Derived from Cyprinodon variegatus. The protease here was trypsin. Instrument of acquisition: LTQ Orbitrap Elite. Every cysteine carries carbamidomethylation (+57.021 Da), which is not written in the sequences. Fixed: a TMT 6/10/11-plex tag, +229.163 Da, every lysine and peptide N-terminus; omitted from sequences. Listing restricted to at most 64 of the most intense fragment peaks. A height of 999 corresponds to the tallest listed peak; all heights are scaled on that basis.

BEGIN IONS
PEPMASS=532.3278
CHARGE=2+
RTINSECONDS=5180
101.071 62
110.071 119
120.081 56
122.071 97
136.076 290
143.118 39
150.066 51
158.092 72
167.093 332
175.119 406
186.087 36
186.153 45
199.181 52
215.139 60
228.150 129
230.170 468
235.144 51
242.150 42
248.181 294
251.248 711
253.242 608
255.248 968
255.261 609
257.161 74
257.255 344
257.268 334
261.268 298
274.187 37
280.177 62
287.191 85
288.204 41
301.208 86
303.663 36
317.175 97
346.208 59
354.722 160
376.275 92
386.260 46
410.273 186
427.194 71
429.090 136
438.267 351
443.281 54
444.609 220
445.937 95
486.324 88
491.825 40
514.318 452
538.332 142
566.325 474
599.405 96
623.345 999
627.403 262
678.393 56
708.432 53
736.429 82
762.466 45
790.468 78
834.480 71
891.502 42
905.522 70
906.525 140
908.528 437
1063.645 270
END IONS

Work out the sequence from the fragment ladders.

Converting the precursor at m/z 532.3278 (2+) to neutral mass gives 1062.641 Da.

y ladder as read from the C-terminus, with water plus a proton (19.018) as the base:
y1 175.119: +156.101 = R
y2 274.187: +99.068 = V
y? 678.393: +404.206 = an unresolved gap
Remaining mass between the last y ion and MH+: 385.26 = a gap that fits R, or G + V, after taking off the terminal +229.16 (order open)

b series | from N-terminus | start H+ (1.007):
b1 287.191: +286.184 = G with the terminal +229.16
b2 386.260: +99.069 = V
b3 443.281: +57.021 = G
b4 514.318: +71.037 = A
b5 627.403: +113.085 = L/I
b6 790.468: +163.065 = Y
Final b -> MH+ less water: 255.17 = a gap that fits R + V (order open)

GVGALYVR, calculated mass 1062.639 Da, is the peptide that was matched. The steps do not tell L from I, so the letters chosen there are not shown by the ladders.

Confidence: 0.99
Peak assignments:
136.076	imm(Y)
158.092	y1-NH3
175.119	y1
230.170	intact tag
257.161	y2-NH3
274.187	y2
287.191	b1
386.260	b2
443.281	b3
486.324	a4
514.318	b4
599.405	a5
627.403	b5
678.393	y6
762.466	a6
790.468	b6
1063.645	p